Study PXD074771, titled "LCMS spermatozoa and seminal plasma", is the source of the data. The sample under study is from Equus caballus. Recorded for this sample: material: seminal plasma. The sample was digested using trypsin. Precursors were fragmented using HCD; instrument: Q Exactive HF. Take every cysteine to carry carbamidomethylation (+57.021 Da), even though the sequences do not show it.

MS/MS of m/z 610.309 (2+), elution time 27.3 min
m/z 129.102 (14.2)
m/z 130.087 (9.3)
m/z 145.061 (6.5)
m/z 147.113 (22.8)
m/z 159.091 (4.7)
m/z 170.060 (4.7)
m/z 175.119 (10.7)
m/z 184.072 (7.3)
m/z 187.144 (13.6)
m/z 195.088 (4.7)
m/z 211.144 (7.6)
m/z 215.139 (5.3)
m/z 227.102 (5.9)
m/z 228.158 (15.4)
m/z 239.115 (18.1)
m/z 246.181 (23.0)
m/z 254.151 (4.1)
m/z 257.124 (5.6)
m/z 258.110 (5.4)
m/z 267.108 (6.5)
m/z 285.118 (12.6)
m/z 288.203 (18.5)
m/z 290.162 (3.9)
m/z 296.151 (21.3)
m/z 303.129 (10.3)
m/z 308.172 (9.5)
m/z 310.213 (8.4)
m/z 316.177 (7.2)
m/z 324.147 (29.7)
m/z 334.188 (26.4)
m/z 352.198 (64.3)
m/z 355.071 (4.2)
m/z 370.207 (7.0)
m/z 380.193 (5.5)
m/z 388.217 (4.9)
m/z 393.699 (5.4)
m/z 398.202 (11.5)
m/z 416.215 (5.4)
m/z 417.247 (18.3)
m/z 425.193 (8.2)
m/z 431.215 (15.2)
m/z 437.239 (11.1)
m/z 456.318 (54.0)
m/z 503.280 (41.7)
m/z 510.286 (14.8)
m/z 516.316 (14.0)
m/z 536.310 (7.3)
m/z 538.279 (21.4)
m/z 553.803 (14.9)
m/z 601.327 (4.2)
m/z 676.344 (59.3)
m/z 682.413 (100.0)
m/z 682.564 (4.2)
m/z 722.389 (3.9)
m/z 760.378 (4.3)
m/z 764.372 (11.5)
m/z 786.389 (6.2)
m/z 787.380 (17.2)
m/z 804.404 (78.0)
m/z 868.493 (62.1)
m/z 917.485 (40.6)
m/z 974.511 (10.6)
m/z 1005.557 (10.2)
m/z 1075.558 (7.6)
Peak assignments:
- 804.404: y_6+
- 676.344: y_5+
- 917.485: y_7+
- 538.279: y_9++
- 288.203: y_2+
- 417.247: y_3+
- 787.380: y_6-NH3+
- 516.316: y_4+
- 285.118: b_4-H2O+
- 398.202: b_5-H2O+
- 175.119: y_1+
- 303.129: b_4+
- 1075.558: y_9+
- 184.072: b_3-H2O+
- 145.061: b_2+
- 786.389: y_6-H2O+
- 416.215: b_5+
- 393.699: y_6-H2O++
- 388.217: a_5+
Assignment: GSGTLQCVELR (99%)
Chemical formula: C49H86N16O18S; Protein match: Kallikrein-1E2 (KLK1E2, Q6H321); Neutral mass: 1218.603 Da; Residues whose order the peaks leave open: G1-S2, G3-T4
Probable second peptide in the scan: ITHWPEPIVK, charge 2, m/z 610.35; its peaks: y_1+ 147.113, b_2+ 215.139, y_2+ 246.181, b_3+ 352.198, y_4+ 456.318, y_6+ 682.413, b_6+ 764.372, y_7+ 868.493, b_8+ 974.511, y_8+ 1005.557